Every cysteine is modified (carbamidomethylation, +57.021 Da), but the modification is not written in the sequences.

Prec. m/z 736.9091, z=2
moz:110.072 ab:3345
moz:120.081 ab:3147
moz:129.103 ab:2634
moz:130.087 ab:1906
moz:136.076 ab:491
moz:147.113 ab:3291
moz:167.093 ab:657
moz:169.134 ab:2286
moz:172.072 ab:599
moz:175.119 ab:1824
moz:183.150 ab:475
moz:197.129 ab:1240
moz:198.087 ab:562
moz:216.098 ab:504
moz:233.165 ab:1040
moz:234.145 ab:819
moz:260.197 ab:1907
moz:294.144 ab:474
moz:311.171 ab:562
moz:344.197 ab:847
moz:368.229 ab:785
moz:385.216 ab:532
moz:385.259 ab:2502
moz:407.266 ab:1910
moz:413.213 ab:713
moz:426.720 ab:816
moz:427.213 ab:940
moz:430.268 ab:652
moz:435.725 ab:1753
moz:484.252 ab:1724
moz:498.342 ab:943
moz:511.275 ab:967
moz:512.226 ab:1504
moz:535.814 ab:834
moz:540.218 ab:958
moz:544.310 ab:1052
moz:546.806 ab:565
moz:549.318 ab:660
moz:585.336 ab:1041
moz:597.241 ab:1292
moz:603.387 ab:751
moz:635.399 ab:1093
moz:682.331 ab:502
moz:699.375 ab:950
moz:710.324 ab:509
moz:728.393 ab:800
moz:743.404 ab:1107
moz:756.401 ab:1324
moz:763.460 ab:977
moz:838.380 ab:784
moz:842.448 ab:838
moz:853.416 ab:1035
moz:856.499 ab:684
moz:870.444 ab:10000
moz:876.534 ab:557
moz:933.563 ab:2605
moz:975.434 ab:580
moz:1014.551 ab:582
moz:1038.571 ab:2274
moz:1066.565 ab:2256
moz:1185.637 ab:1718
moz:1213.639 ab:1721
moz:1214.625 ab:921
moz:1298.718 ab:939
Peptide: RVESLNGNPVFIK
Chance of being right: 90%
Calculated mass: 1471.8147 Da
Bonds covered: 9 of 12
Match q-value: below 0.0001
Protein match: Ferrochelatase (NCU08291, Q7SA94)
Position in protein: 361-373
Species: Neurospora crassa
Measured neutral mass: 1471.804 Da
Order not shown by the fragments: R1-E3, S4-L5
Explained peaks:
moz:110.072 ab:3345 ann:?
moz:120.081 ab:3147 ann:imm F
moz:129.103 ab:2634 ann:y1-H2O
moz:130.087 ab:1906 ann:y1-NH3
moz:136.076 ab:491 ann:?
moz:147.113 ab:3291 ann:y1
moz:167.093 ab:657 ann:?
moz:169.134 ab:2286 ann:internal PV-CO
moz:172.072 ab:599 ann:internal NG
moz:175.119 ab:1824 ann:?
moz:183.150 ab:475 ann:?
moz:197.129 ab:1240 ann:internal PV
moz:198.087 ab:562 ann:?
moz:216.098 ab:504 ann:?
moz:233.165 ab:1040 ann:?
moz:234.145 ab:819 ann:?
moz:260.197 ab:1907 ann:y2
moz:294.144 ab:474 ann:?
moz:311.171 ab:562 ann:internal NPV
moz:344.197 ab:847 ann:internal PVF
moz:368.229 ab:785 ann:?
moz:385.216 ab:532 ann:b3
moz:385.259 ab:2502 ann:?
moz:407.266 ab:1910 ann:y3
moz:413.213 ab:713 ann:?
moz:426.720 ab:816 ann:b8-H2O^2+
moz:427.213 ab:940 ann:b8-NH3^2+
moz:430.268 ab:652 ann:?
moz:435.725 ab:1753 ann:b8^2+
moz:484.252 ab:1724 ann:b9^2+
moz:498.342 ab:943 ann:?
moz:511.275 ab:967 ann:?
moz:512.226 ab:1504 ann:?
moz:535.814 ab:834 ann:?
moz:540.218 ab:958 ann:?
moz:544.310 ab:1052 ann:?
moz:546.806 ab:565 ann:?
moz:549.318 ab:660 ann:?
moz:585.336 ab:1041 ann:b5
moz:597.241 ab:1292 ann:?
moz:603.387 ab:751 ann:y5
moz:635.399 ab:1093 ann:?
moz:682.331 ab:502 ann:?
moz:699.375 ab:950 ann:b6
moz:710.324 ab:509 ann:?
moz:728.393 ab:800 ann:?
moz:743.404 ab:1107 ann:?
moz:756.401 ab:1324 ann:b7
moz:763.460 ab:977 ann:?
moz:838.380 ab:784 ann:?
moz:842.448 ab:838 ann:a8
moz:853.416 ab:1035 ann:b8-NH3
moz:856.499 ab:684 ann:?
moz:870.444 ab:10000 ann:b8
moz:876.534 ab:557 ann:?
moz:933.563 ab:2605 ann:?
moz:975.434 ab:580 ann:?
moz:1014.551 ab:582 ann:?
moz:1038.571 ab:2274 ann:a10
moz:1066.565 ab:2256 ann:b10
moz:1185.637 ab:1718 ann:a11
moz:1213.639 ab:1721 ann:b11
moz:1214.625 ab:921 ann:?
moz:1298.718 ab:939 ann:y12-H2O

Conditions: The specimen is from Neurospora crassa. Conditions of this sample: strain: FGSC 2489; genotype: wild type; medium: Vogel's salts, pre-grown on 2% sucrose; treatment: D-galacturonic acid + L-rhamnose; dose: 1 mM each; time: 2 minute. The protease used was trypsin. The peptides were measured on Q Exactive.